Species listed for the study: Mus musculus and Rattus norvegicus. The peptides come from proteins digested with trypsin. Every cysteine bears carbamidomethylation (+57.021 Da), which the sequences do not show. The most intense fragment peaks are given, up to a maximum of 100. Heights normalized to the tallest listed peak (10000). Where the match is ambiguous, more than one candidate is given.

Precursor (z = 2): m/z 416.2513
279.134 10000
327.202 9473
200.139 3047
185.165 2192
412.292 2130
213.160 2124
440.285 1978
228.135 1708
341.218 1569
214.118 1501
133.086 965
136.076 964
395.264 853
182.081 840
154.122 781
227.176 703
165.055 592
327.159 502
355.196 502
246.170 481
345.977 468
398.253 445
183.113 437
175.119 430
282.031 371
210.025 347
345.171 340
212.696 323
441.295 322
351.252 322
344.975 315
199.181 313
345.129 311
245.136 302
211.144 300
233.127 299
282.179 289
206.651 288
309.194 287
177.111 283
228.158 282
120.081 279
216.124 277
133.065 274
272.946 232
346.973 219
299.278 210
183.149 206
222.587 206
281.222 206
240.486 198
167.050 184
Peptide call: LVNILPY
Est. probability: 95%
Matched intensity: 75%
Bonds covered: 5 of 6
Cleavage: one end was not made by the enzyme
Peaks accounted for: 182.081 = y1; 279.134 = y2; 213.160 = b2; 327.202 = b3; 440.285 = b4; 309.194 = b3-H2O; 185.165 = a2; 412.292 = a4; 183.149 = internal-LP-CO; 199.181 = internal-IL-CO; 200.139 = internal-NI-CO; 211.144 = internal-LP; 214.118 = internal-VN; 227.176 = internal-IL; 228.135 = internal-NI; 341.218 = internal-NIL; 136.076 = imm. Y